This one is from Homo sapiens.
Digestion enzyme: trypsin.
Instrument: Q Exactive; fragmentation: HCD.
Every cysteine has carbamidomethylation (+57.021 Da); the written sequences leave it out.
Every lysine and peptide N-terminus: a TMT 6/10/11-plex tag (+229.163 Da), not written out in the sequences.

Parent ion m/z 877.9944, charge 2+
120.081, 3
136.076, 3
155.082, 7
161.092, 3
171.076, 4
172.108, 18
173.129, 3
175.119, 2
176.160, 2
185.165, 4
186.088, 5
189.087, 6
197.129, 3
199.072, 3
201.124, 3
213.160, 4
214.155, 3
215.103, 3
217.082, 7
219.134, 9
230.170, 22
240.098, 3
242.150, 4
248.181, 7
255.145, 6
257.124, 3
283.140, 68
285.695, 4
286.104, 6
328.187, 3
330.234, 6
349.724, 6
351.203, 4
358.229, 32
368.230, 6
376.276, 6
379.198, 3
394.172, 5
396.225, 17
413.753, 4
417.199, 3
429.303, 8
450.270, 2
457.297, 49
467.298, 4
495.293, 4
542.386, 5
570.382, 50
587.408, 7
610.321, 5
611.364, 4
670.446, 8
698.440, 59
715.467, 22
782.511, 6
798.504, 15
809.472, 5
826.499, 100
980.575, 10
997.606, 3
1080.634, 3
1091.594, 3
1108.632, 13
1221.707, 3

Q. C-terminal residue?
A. The residue is leucine or isoleucine (L/I).

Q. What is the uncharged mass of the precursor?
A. M = (m/z − 1.00728) × 2 = 1753.974 Da.

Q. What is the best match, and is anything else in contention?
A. QVLQQPGQLVDTSL, probability 0.99

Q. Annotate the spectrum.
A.
155.082,internal PG
161.092,internal TS-CO
171.076,internal TS-H2O
185.165,internal VL-CO
186.088,internal GQ
189.087,internal TS
199.072,internal DT-H2O
201.124,y2-H2O
213.160,internal VL
214.155,internal LQ-CO
215.103,internal VD
217.082,internal DT
219.134,y2
230.170,cleaved tag
242.150,internal LQ
257.124,internal QQ
283.140,internal QPG
328.187,internal LVD
330.234,a1
358.229,b1
396.225,internal PGQL
417.199,y4-H2O
429.303,a2
457.297,b2
495.293,internal PGQLV
542.386,a3
570.382,b3
610.321,internal PGQLVD
670.446,a4
698.440,b4
798.504,a5
809.472,b5-NH3
826.499,b5
980.575,b7
1080.634,a8
1108.632,b8
1221.707,b9

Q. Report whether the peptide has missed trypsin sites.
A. Missed sites: 0.

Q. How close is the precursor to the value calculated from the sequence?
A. The m/z calculates to 877.9961, so the error is -2.0 ppm.

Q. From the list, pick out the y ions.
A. y2.